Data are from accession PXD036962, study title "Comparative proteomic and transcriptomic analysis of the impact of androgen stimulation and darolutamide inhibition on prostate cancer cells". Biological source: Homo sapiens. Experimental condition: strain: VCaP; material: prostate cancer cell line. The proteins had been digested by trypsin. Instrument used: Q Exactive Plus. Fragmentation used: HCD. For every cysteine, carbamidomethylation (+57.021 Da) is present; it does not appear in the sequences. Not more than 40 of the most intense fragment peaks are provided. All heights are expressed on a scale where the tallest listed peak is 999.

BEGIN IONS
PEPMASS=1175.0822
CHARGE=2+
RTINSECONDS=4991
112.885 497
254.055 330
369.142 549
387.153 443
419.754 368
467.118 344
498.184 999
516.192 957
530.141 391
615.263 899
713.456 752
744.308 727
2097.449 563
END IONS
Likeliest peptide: (fo)-QETEVELYNEFPEPIKLDK - low
Measured neutral mass: 2348.150 Da
Peak assignments: 713.456 -> y6 | 387.153 -> b3 | 516.192 -> b4 | 615.263 -> b5 | 744.308 -> b6 | 369.142 -> b3-H2O | 498.184 -> b4-H2O